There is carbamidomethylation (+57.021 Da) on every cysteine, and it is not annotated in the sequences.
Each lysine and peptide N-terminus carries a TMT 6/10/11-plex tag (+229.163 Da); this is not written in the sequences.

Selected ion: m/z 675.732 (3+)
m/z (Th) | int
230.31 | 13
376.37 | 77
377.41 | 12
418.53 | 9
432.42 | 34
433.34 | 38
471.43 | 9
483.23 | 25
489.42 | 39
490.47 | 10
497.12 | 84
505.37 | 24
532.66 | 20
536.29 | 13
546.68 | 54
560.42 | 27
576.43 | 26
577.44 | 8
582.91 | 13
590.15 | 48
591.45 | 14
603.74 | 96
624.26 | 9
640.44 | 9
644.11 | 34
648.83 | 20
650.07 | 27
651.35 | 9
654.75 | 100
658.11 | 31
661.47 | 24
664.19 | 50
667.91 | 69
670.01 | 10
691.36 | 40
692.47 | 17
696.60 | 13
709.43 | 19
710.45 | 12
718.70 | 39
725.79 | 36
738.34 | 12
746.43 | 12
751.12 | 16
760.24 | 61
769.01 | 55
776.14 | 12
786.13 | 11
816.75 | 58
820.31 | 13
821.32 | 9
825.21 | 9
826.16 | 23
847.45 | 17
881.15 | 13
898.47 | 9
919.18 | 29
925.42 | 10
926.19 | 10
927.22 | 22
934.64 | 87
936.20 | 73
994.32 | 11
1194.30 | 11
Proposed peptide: KFEEVNETTLK
Reliability: very strong, 99%
Modified residues: only the fixed ones
Theoretical neutral mass: 2024.1762 Da
Intensity explained: 41%
Bonds covered: 8 of 10
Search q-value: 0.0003
Fragment annotation: y1 (376.37), y1 M+1 (377.41), b3^2+ (432.42), y2-18 (471.43), y2 (489.42), y2 M+1 (490.47), b4^2+ (497.12), b5^2+ (546.68), b6^2+ (603.74), b7^2+ (667.91), parent-18^3+ (670.01), y4 (691.36), y4 M+1 (692.47), b8-18^2+ (709.43), b8^2+ (718.70), b9^2+ (769.01), y6 (934.64)

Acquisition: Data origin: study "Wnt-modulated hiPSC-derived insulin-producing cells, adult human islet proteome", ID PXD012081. Source species: Homo sapiens. Sample details: run type: fraction series; material: hiPSC-derived pancreatic endocrine cells and adult pancreatic islets (mixed in TMT pool); extract: basic pH reversed-phase peptide fraction. The digesting enzyme was trypsin. Instrument and fragmentation method: Orbitrap Fusion, CID. The fragment scans are low resolution (about ±0.5 m/z).